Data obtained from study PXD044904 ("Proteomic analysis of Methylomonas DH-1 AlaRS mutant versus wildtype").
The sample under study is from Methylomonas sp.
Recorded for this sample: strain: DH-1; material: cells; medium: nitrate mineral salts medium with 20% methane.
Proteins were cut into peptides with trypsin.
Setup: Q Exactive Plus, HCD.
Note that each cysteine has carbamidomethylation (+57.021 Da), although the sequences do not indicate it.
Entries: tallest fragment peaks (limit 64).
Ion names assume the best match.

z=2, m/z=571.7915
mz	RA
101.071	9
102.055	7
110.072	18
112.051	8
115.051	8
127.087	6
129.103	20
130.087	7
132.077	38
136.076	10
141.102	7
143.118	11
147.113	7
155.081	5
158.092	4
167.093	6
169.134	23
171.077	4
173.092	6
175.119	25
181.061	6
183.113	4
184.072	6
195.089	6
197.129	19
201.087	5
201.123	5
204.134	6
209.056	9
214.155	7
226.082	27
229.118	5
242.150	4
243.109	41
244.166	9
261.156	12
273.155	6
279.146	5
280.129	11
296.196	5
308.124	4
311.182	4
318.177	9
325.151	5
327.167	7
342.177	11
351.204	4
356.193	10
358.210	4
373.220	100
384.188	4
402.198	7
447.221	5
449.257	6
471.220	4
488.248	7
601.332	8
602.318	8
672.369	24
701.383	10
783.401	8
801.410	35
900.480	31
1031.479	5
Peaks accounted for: y1 +R 175.119; y3 +PT 373.220; y4 +D 488.248; y5 +L 601.332; y6 +A 672.369; y7 +E 801.410; y8 +V 900.480; b2 +NQ 243.109; b3 +V 342.177; b4 +E 471.220; y1-NH3 158.092; y3-NH3 356.193; y7-H2O 783.401; b2-NH3 226.082; b3-NH3 325.151; EA-CO internal 173.092; EA internal 201.087; VE-CO internal 201.123; VE internal 229.118; imm Q 101.071; imm E 102.055
Candidates:
- NQVEALDPTR: 0.99
Mods: none; Calculated monoisotopic mass: 1141.5728 Da; Precursor mass error: -3.8 ppm; Share of listed intensity explained: 50%; Bonds covered: 7 of 9; Protein match: Toxic anion resistance protein (A1356_07635, A0A177N6R2); Precursor neutral mass: 1141.568 Da; Stretches of unproven order: N1-Q2, P8-T9